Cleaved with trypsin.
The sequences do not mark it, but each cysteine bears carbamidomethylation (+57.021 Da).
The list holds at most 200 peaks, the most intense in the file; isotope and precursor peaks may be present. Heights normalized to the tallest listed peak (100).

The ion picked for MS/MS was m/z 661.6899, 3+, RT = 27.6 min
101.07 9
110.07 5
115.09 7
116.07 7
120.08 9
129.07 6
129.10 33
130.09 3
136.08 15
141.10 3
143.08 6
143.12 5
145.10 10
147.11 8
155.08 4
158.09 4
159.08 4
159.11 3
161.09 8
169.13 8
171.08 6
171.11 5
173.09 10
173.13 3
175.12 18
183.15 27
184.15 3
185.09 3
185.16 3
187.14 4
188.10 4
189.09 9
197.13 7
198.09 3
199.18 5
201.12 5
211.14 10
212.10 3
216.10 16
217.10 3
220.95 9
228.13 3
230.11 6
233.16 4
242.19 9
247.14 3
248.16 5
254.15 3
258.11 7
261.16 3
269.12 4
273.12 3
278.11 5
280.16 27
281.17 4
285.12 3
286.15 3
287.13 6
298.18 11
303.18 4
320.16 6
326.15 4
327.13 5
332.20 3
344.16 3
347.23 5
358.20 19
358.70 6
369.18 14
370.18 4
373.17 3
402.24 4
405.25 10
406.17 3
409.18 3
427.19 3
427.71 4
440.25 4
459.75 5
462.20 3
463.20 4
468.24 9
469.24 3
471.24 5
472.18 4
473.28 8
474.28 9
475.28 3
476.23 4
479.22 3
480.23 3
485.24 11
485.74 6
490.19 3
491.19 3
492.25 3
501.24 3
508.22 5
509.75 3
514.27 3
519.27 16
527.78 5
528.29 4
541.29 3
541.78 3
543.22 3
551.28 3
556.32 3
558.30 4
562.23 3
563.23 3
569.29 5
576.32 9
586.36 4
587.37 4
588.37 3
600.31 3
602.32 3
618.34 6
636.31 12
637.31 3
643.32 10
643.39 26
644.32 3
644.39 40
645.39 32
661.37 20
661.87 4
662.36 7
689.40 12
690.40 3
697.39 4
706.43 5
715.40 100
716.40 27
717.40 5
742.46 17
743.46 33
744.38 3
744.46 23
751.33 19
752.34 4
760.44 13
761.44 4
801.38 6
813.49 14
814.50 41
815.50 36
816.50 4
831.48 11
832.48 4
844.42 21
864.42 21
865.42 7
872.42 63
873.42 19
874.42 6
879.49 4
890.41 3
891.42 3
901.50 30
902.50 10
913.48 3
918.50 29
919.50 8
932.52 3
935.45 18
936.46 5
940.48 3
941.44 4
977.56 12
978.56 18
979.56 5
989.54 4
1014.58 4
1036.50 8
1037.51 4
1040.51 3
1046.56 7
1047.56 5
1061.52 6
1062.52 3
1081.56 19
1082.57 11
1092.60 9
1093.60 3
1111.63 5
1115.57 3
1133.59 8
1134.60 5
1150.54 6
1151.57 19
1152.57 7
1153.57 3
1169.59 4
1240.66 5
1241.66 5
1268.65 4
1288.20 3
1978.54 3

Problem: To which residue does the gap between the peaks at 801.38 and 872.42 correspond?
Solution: The gap amounts to 71.04; the matching residue is alanine (A) at residue mass 71.04.

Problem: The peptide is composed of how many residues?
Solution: A total of 20 residues.

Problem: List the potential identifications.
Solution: GSQVRDTGAPISVPVGDVTK
Est. probability: 99%

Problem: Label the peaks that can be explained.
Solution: {"101.07": "immonium Q", "116.07": "y2-NH3++", "129.10": "y1-H2O+", "130.09": "y1-NH3+", "147.11": "y1+", "248.16": "y2+", "254.15": "internal-PVG", "273.12": "b3+", "280.16": "internal-PIS-H2O", "281.17": "internal-PIS-H2O isotope", "298.18": "internal-PIS", "347.23": "y3+", "358.20": "y7++", "358.70": "y7++ isotope", "369.18": "internal-PVGD", "370.18": "internal-PVGD isotope", "373.17": "internal-GDVT", "427.71": "b9-H2O++", "468.24": "internal-PVGDV", "469.24": "internal-PVGDV isotope", "476.23": "b10-H2O++", "485.24": "b10++", "485.74": "b10++ isotope", "519.27": "y5+", "541.78": "b11++", "556.32": "y11++", "569.29": "internal-PVGDVT", "618.34": "y6+", "643.32": "b6+", "644.32": "b6+ isotope", "697.39": "y7-H2O+", "715.40": "y7+", "716.40": "y7+ isotope", "717.40": "y7+ 2nd isotope", "801.38": "b8+", "844.42": "a9+", "872.42": "b9+", "873.42": "b9+ isotope", "874.42": "b9+ 2nd isotope", "901.50": "y9+", "902.50": "y9+ isotope", "1014.58": "y10+", "1111.63": "y11+", "1151.57": "b12-H2O+", "1152.57": "b12-H2O+ isotope", "1153.57": "b12-H2O+ 2nd isotope", "1169.59": "b12+", "1240.66": "a13+", "1241.66": "a13+ isotope", "1268.65": "b13+"}
Apparently also in the isolation window: GATNYAVGLAVQR (2+), giving b2+ 129.07, y1+ 175.12, b3+ 230.11, y2+ 303.18, b4+ 344.16, y3+ 402.24, y4+ 473.28, y5+ 586.36, y6+ 643.39, y7+ 742.46, y8+ 813.49